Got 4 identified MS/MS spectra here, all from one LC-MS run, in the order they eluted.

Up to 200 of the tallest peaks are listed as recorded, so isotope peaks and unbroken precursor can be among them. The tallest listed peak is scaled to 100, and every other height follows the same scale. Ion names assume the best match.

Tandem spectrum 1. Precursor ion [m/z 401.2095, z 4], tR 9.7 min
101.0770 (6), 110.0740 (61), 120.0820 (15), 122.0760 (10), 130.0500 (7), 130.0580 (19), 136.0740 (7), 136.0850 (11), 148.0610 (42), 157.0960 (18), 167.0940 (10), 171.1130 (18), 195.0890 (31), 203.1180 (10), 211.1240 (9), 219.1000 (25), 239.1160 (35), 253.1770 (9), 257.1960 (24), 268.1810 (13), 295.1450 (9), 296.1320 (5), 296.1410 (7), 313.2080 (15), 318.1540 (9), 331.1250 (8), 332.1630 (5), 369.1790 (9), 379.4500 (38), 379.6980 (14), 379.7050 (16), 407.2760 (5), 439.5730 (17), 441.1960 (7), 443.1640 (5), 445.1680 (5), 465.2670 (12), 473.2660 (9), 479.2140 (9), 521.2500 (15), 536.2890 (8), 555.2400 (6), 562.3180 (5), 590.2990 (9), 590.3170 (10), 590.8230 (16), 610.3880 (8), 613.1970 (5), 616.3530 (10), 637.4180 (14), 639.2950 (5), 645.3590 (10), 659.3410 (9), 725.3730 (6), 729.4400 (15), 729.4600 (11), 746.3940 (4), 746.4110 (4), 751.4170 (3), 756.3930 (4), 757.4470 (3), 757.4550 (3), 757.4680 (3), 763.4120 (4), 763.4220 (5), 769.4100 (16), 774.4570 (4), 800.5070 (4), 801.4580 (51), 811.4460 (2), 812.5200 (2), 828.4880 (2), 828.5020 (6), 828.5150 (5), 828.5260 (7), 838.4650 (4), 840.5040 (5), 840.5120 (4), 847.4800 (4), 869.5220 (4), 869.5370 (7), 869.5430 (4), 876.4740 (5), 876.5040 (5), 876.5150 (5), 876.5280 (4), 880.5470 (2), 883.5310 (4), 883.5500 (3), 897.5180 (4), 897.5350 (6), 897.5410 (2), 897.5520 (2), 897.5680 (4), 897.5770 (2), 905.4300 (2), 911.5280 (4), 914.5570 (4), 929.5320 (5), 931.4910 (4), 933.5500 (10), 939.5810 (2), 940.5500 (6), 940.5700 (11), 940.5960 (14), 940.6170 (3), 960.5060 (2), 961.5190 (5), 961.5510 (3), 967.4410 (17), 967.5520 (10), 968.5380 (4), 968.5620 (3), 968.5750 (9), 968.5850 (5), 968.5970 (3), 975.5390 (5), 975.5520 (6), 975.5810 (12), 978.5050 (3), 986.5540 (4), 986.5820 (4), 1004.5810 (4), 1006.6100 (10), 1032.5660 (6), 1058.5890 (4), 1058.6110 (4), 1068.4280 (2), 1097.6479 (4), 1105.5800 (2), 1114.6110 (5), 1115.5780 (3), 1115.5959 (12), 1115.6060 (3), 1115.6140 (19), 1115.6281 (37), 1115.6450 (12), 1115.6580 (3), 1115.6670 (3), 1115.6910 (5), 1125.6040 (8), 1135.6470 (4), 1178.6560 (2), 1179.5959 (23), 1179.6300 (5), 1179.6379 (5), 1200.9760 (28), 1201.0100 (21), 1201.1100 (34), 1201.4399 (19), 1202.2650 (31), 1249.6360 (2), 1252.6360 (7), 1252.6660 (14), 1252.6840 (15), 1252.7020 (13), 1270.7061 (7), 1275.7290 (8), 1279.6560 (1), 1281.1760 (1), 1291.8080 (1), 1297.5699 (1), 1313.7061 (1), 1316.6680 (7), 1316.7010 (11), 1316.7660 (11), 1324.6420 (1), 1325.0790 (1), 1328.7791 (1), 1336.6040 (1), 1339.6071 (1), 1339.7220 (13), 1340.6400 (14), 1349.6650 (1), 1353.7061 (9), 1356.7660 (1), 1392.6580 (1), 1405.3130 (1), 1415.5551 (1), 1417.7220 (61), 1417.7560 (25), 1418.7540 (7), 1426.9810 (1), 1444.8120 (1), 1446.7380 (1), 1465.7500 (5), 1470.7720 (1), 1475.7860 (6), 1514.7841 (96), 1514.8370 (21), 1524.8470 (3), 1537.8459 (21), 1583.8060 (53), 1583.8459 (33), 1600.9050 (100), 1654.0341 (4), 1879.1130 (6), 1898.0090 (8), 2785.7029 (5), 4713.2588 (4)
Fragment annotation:
m/z 148.0610: y1
m/z 219.1000: y2
m/z 479.2140: y4
m/z 763.4120: y6
m/z 876.5040: y7
m/z 975.5520: y8
m/z 1179.5959: y10
m/z 590.3170: y10++
m/z 1316.6680: y11
m/z 439.5730: y11+++
m/z 1417.7220: y12
m/z 1514.7841: y13
m/z 379.4500: y13++++
m/z 130.0500: y1-H2O
m/z 746.3940: y6-NH3
m/z 1115.6281: y10-CH4SO
m/z 1252.6840: y11-CH4SO
m/z 1105.5800: b10-H2O
m/z 157.0960: a2
m/z 332.1630: PYA internal
m/z 639.2950: PTHGM(ox)V internal
m/z 110.0740: imm. H
m/z 136.0740: imm. Y
m/z 379.6980: y13++++ iso1
Interpretation: SPTHGM(ox)VIRKPYAE [firm]
PTMs: oxidation on M6; Formula: C70H112N20O21S; Stretches of unproven order: G5-M6, R9-K10, P11-Y12

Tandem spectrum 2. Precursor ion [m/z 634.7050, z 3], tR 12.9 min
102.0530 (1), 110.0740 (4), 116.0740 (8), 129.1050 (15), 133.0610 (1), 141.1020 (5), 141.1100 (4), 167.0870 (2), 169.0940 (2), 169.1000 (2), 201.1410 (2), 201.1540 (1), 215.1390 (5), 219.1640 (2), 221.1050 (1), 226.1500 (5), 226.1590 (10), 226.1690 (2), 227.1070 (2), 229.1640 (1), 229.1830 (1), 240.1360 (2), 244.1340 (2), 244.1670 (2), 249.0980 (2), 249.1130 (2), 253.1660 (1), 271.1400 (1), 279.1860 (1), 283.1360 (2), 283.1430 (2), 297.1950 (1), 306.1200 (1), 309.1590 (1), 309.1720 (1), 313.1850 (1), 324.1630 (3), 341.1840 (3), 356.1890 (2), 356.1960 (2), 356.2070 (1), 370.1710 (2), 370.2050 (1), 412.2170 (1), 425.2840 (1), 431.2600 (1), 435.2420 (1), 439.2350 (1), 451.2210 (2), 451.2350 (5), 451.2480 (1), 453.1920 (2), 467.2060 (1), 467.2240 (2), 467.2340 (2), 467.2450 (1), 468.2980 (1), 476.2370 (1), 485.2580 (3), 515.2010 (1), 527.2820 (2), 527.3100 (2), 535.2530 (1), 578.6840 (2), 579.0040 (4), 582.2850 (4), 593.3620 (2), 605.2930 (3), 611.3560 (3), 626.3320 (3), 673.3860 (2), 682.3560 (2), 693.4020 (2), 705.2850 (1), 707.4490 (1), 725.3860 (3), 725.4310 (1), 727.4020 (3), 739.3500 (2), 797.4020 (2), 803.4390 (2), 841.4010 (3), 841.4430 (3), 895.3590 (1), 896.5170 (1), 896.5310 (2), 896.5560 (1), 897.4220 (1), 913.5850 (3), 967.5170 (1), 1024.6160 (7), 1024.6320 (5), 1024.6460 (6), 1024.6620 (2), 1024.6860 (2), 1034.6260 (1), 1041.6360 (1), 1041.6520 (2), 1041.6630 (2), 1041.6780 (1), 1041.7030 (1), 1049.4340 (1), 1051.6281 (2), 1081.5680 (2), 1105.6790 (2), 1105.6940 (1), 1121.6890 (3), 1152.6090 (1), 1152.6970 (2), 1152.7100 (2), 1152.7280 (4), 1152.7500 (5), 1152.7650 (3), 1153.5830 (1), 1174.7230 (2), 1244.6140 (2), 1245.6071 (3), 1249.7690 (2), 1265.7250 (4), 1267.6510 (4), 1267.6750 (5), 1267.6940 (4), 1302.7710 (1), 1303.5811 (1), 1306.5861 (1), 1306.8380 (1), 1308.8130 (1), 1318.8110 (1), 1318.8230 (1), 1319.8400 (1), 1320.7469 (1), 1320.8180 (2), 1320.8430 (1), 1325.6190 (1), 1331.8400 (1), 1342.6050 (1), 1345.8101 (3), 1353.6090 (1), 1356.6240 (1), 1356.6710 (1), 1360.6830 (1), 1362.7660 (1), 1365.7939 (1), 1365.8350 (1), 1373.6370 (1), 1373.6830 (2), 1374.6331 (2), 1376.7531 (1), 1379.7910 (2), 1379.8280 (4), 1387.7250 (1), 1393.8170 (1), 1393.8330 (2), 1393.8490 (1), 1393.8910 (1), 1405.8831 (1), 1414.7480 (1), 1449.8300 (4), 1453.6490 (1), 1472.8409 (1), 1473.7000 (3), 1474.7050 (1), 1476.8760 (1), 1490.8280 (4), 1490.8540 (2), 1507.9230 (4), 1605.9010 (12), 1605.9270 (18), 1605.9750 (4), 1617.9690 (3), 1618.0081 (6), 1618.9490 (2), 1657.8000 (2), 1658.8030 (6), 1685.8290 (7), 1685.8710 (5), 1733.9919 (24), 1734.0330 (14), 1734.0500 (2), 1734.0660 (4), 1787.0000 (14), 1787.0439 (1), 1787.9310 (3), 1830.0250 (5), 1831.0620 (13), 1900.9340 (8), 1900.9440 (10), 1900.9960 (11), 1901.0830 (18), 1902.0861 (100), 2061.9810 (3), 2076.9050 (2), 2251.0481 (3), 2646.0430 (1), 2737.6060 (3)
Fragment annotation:
m/z 244.1340: y2
m/z 341.1840: y3
m/z 582.2850: y6
m/z 797.4020: y8
m/z 967.5170: y10
m/z 1449.8300: y14
m/z 1605.9010: y16
m/z 803.4390: y16++
m/z 1733.9919: y17
m/z 1831.0620: y18
m/z 169.1000: b2
m/z 297.1950: b3
m/z 468.2980: b9++
m/z 1105.6790: b11
m/z 1320.8180: b13
m/z 1787.0000: b18
m/z 467.2240: y5-H2O
m/z 279.1860: b3-H2O
m/z 1174.7230: b12-H2O
m/z 1302.7710: b13-H2O
m/z 141.1020: a2
m/z 1902.0861: precursor
Interpretation: APKGVNVRIAVSKPSGPQP [firm]
PTMs: none; Formula: C84H144N26O24; Stretches of unproven order: G4-V5, N6-I9, A10-V11, S12-K13, P14-G16

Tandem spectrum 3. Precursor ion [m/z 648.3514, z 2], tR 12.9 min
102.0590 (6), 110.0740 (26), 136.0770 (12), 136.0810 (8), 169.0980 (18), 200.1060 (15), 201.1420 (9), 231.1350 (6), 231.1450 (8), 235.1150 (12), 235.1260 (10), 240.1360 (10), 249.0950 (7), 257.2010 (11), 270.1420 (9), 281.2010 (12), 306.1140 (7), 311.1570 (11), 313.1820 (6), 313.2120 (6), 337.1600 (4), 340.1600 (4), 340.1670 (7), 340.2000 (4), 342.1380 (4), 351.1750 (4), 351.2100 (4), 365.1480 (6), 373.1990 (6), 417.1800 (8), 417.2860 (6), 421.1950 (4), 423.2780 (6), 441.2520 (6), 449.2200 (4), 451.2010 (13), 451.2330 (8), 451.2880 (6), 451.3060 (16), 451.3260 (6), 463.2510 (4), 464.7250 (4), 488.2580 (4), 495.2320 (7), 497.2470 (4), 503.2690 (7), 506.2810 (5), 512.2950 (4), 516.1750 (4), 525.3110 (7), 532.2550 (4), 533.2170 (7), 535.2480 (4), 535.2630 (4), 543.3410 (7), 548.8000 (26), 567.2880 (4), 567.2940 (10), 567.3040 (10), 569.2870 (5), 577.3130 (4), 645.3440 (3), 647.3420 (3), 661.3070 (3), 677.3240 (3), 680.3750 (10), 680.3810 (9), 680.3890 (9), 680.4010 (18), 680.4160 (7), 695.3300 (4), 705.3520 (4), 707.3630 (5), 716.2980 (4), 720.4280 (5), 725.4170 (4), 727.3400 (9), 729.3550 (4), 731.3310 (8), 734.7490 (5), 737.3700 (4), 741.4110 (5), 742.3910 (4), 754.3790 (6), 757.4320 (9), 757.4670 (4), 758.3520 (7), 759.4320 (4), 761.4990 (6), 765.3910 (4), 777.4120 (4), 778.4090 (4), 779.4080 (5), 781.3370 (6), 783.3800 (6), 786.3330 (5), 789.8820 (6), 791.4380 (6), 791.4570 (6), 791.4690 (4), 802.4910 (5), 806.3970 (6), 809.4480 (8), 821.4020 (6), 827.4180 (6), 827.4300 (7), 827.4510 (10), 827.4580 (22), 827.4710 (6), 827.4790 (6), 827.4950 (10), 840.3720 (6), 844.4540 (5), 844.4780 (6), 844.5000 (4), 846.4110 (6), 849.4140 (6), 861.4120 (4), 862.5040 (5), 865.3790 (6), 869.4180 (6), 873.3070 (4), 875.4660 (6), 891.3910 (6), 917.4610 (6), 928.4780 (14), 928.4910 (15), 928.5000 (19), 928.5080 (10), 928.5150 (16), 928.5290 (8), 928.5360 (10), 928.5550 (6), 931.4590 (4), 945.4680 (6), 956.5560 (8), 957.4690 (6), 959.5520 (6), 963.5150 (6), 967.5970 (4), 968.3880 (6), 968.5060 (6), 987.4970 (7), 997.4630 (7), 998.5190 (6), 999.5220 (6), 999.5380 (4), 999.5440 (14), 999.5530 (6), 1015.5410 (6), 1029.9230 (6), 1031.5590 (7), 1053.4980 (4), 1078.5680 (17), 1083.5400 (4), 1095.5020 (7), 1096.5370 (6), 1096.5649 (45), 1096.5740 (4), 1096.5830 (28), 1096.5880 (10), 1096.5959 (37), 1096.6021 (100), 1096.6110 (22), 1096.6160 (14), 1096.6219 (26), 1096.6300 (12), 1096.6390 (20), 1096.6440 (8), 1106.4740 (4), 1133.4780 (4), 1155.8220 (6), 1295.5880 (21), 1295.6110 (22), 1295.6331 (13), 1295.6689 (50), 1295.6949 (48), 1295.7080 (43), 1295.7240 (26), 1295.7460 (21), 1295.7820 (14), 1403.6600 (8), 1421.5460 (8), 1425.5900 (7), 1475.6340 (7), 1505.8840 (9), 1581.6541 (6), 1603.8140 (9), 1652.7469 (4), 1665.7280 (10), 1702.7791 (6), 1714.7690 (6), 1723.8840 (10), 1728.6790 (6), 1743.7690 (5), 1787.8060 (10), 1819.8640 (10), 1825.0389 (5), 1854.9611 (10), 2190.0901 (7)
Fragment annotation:
m/z 340.1670: y3
m/z 567.3040: y5
m/z 680.3810: y6
m/z 827.4510: y7
m/z 928.5000: y8
m/z 999.5440: y9
m/z 1096.5880: y10
m/z 548.8000: y10++
m/z 200.1060: b2
m/z 809.4480: y7-H2O
m/z 1078.5680: y10-H2O
m/z 451.2330: b5-H2O
m/z 1295.6949: precursor
m/z 110.0740: imm. H
Interpretation: AQPATFLARSPH [good]
PTMs: none; Formula: C58H90N18O16; Stretches of unproven order: A1-Q2, A8-R9, S10-H12

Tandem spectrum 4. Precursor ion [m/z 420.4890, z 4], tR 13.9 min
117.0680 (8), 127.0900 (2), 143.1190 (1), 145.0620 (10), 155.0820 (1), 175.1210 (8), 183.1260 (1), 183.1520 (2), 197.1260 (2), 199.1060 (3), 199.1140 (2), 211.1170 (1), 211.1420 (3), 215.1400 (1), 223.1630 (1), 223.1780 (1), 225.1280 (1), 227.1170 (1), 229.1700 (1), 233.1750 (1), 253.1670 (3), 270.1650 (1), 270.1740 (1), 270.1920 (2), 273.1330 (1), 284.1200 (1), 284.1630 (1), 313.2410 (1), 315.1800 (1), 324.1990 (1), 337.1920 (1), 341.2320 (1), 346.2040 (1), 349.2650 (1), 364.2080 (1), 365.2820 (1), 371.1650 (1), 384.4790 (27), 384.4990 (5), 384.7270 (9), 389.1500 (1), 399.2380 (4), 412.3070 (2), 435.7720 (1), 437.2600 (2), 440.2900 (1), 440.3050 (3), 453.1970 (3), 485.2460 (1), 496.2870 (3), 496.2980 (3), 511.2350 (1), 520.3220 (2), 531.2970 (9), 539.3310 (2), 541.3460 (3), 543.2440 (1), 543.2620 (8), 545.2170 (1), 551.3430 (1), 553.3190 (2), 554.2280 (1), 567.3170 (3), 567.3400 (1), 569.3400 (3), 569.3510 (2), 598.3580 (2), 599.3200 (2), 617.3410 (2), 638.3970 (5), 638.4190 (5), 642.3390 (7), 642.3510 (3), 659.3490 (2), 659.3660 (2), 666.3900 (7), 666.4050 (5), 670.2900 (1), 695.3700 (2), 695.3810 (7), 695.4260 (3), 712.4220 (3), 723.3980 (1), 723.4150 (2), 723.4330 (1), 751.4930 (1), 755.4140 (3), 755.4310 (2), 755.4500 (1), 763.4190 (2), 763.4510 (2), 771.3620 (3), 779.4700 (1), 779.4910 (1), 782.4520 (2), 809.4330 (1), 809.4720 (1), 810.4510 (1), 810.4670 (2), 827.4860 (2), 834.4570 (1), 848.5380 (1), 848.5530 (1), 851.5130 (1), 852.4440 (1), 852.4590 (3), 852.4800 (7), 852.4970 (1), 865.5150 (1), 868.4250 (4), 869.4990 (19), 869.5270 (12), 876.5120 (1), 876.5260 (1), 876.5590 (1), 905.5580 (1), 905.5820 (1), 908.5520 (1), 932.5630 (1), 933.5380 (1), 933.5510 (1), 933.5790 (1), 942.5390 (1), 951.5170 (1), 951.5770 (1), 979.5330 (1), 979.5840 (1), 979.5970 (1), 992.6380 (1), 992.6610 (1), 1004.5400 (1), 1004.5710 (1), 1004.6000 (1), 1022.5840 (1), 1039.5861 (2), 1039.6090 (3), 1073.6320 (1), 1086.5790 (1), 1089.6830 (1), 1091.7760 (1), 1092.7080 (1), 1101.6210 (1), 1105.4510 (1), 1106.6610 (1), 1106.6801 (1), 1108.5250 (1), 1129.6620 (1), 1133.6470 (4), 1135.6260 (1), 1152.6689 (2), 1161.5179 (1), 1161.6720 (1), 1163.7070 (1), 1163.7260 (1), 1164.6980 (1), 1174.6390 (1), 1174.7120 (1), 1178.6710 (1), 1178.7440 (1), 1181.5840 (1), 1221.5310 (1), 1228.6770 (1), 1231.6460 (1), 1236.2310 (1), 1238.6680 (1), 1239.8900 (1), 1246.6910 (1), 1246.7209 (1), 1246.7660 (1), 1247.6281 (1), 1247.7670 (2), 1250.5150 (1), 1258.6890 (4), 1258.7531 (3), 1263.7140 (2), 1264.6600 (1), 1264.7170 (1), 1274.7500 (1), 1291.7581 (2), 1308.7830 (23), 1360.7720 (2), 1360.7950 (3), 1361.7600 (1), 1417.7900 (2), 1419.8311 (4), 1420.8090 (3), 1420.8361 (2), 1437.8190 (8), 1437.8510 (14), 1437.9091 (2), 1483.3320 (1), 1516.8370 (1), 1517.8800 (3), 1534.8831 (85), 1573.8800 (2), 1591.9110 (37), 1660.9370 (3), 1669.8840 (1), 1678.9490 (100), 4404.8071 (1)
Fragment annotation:
m/z 175.1210: y1
m/z 659.3660: y5
m/z 869.4990: y7
m/z 1039.6090: y9
m/z 598.3580: y10++
m/z 399.2380: y10+++
m/z 1308.7830: y11
m/z 1437.8190: y12
m/z 1534.8831: y13
m/z 384.4790: y13++++
m/z 1591.9110: y14
m/z 531.2970: y14+++
m/z 145.0620: b2
m/z 371.1650: b4
m/z 810.4510: b8
m/z 617.3410: b12++
m/z 543.2620: y4-NH3
m/z 642.3390: y5-NH3
m/z 755.4140: y6-NH3
m/z 852.4590: y7-NH3
m/z 1022.5840: y9-NH3
m/z 1178.6710: y10-NH3
m/z 1291.7581: y11-NH3
m/z 1419.8311: y12-H2O
m/z 1420.8090: y12-NH3
m/z 1517.8800: y13-NH3
m/z 1573.8800: y14-H2O
m/z 117.0680: a2
m/z 782.4520: a8
m/z 1678.9490: precursor
m/z 155.0820: GP internal
m/z 270.1920: IR internal
m/z 341.2320: IRA internal
m/z 485.2460: VNRD internal
m/z 496.2870: PEIR internal
m/z 384.7270: y13++++ iso1
m/z 1420.8361: y12-H2O iso1
Interpretation: SGPEIRAVPLVNRDR [firm]
PTMs: none; Formula: C71H123N25O22; Stretches of unproven order: A7-V8, P9-L10, V11-N12, R13-D14

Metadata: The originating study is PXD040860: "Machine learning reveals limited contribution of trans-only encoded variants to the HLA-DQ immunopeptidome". The specimen is from Homo sapiens. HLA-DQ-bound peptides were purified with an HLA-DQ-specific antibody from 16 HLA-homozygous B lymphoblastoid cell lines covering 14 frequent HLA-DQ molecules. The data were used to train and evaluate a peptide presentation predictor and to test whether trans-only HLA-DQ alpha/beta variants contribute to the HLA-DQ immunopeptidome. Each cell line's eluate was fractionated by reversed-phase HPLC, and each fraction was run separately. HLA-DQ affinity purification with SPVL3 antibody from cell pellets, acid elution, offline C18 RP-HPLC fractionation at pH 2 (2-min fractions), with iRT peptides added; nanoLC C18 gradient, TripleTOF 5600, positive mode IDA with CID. Recorded for this sample: run type: fraction series; strain: IHW09100; material: HLA-homozygous B lymphoblastoid cells; medium: RPMI with 15% fetal bovine serum and sodium pyruvate; extract: HLA-DQ-bound peptides (SPVL3 antibody affinity eluate); fraction: RP-HPLC fraction 18. Proteolytic digestion was not part of the sample preparation. MS instrument: TripleTOF 5600.